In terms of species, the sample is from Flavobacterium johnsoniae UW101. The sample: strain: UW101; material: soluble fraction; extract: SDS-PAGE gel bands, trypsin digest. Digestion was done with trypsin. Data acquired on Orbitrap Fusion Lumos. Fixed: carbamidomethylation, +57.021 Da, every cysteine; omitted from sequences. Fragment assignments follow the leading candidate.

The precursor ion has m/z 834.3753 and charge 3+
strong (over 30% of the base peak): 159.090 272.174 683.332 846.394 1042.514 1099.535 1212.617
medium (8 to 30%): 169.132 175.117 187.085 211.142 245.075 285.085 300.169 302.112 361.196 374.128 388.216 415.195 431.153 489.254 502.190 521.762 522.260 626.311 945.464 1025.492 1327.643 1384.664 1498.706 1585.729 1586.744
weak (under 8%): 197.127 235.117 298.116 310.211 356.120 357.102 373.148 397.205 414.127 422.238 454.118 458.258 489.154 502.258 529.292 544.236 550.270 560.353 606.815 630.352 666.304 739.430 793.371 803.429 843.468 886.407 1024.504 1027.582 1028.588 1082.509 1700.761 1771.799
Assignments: 159.090 imm. W, 169.132 internal-PV-CO, 175.117 y(1), 197.127 internal-PV, 245.075 internal-DE, 272.174 a(2), 300.169 b(2), 302.112 internal-WD, 361.196 y(2), 373.148 internal-WAD, 374.128 internal-DSNG, 415.195 b(3), 431.153 internal-WDE, 489.254 y(3), 502.190 internal-DEWA, 521.762 y(8)^2, 522.260 y(8)^2 M+1, 544.236 b(4), 550.270 y(9)^2, 606.815 y(10)^2, 626.311 y(4), 666.304 y(5)-NH3, 683.332 y(5), 793.371 y(14)^2, 846.394 y(6), 886.407 y(16)^2, 945.464 y(7), 1025.492 y(8)-NH3, 1042.514 y(8), 1082.509 y(9)-NH3, 1099.535 y(9), 1212.617 y(10), 1327.643 y(11), 1384.664 y(12), 1498.706 y(13), 1585.729 y(14), 1586.744 y(14) M+1, 1700.761 y(15), 1771.799 y(16)
Peptide: IWDEWADSNGDLGPVYGHQWR - 99%
Molecular formula: C114H153N31O34
Share of listed intensity explained: 82%
Cleavages seen: 19 of 20
Protein match: Thymidylate synthase (thyA, A5FJV8)
Protein positions: 79-99
Residues the ladder does not order: I1-W2